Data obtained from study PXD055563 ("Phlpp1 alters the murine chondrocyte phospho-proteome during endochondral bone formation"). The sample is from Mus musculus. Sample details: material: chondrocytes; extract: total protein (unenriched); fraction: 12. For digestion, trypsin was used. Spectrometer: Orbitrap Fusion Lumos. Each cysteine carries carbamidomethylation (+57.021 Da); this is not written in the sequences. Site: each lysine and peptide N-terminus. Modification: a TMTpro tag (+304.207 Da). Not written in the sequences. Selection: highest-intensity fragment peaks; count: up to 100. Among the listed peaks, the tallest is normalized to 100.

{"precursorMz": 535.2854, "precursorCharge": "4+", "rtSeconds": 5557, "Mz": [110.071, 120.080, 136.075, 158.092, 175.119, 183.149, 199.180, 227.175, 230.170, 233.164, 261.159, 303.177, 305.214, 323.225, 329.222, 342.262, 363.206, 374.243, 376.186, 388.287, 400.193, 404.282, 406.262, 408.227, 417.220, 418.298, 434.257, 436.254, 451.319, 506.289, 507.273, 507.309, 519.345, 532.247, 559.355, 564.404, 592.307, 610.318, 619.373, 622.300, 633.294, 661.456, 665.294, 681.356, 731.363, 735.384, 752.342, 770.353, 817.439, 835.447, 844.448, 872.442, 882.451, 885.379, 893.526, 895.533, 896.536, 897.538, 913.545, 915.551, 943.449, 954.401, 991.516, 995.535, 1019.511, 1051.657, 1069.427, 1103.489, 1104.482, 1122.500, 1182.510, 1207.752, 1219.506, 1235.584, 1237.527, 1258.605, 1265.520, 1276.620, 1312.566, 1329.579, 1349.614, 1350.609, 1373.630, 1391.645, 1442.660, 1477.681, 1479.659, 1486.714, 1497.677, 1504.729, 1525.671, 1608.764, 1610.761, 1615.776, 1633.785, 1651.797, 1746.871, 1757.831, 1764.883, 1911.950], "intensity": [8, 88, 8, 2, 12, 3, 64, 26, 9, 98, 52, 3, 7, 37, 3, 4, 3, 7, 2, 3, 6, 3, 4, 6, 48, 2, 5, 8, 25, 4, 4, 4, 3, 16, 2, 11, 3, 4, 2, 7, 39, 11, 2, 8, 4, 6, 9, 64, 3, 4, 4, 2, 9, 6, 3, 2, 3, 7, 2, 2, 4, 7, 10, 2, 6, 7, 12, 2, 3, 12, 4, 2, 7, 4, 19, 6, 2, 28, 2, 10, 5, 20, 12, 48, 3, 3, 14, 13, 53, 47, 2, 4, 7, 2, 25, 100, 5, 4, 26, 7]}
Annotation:
| m/z | ion |
|---|---|
| 175.119 | y1 |
| 303.177 | y2 |
| 417.220 | y3 |
| 532.247 | y4 |
| 633.294 | y5 |
| 770.353 | y6 |
| 885.379 | y7 |
| 418.298 | b1 |
| 158.092 | y1-NH3 |
| 400.193 | y3-NH3 |
| 752.342 | y6-H2O |
| 954.401 | y8-H2O |
| 1069.427 | y9-H2O |
| 1182.510 | y10-H2O |
| 1329.579 | y11-H2O |
| 665.294 | y11-H2O^2+ |
| 1442.660 | y12-H2O |
| 374.243 | LFI internal |
| 376.186 | FID internal |
| 408.227 | FIF internal |
| 110.071 | H immonium |
| 120.080 | F immonium |
| 305.214 | intact tag |
Sequence: ILFIFIDSDHTDNQR
Estimated confidence: confident, 99%
Molecular formula: C90[13C]7H149N23[15N]2O29
Share of listed intensity explained: 27%
Backbone bonds with an ion: 8 of 14
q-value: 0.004
From protein: Protein disulfide-isomerase (P4hb, P09103)
Residues the ladder does not order: L2-S8